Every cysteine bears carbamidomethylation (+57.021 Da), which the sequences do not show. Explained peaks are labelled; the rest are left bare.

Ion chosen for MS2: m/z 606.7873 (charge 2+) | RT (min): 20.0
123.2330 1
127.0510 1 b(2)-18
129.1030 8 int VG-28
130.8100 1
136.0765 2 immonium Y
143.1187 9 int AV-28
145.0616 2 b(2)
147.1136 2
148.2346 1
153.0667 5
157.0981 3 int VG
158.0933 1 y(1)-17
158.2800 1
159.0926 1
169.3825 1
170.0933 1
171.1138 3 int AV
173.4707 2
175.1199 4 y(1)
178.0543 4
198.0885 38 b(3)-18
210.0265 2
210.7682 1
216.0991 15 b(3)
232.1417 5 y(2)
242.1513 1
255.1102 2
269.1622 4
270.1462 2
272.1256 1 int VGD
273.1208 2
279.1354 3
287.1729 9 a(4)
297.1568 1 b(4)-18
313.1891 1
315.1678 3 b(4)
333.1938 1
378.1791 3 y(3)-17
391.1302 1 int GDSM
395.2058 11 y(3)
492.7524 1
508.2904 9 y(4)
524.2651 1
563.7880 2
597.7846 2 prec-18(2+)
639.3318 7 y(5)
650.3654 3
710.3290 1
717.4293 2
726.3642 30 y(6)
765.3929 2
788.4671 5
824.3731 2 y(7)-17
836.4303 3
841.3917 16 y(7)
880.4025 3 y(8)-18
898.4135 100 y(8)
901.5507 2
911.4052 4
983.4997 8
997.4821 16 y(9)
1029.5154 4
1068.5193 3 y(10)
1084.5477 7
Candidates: {"GSAVGDSMIYGR": "99%"}
Calculated monoisotopic mass: 1211.5605 Da; Precursor mass error: -0.4 ppm; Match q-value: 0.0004; Species: Kuenenia stuttgartiensis; Precursor neutral mass: 1211.560 Da; Residues whose order the peaks leave open: G1-S2

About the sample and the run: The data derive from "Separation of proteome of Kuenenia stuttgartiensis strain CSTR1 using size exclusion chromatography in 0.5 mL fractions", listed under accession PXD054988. Biological source: Candidatus Kuenenia stuttgartensis. Experimental condition: run type: fraction series; strain: CSTR1; material: cell extract; extract: size exclusion fraction F18 (0.5 mL); fraction: F18. Enzyme used for proteolysis: trypsin. Instrument = Orbitrap Fusion; fragmentation = HCD.